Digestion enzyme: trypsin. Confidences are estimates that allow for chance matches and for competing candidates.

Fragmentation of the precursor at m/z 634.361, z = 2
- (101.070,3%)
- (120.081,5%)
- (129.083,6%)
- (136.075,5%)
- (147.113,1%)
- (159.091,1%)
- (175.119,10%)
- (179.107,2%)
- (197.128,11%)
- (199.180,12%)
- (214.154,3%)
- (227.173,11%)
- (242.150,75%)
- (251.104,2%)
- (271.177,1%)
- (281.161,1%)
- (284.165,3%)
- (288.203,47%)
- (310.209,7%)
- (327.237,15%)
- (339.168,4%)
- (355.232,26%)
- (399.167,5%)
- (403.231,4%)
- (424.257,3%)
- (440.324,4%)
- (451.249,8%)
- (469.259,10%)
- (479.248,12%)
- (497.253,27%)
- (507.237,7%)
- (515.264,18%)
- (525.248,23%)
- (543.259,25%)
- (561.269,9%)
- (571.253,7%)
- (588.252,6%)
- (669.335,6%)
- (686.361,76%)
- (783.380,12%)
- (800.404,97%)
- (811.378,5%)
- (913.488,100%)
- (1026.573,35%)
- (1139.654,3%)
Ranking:
1. GALLINPWDIR [0.99]
Mods: none
Calculated mass: 1266.7085 Da
Intensity explained: 72%
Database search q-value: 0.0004
Neutral mass: 1266.707 Da
Fragment matches: 101.070 [a2]; 159.091 [imm(W)]; 175.119 [y1]; 199.180 [internal LL-CO]; 214.154 [a3]; 227.173 [internal LL]; 242.150 [b3]; 271.177 [y2-NH3]; 288.203 [y2]; 327.237 [a4]; 355.232 [b4]; 399.167 [internal PWD]; 403.231 [y3]; 669.335 [y5-NH3]; 686.361 [y5]; 783.380 [y6-NH3]; 800.404 [y6]; 913.488 [y7]; 1026.573 [y8]; 1139.654 [y9]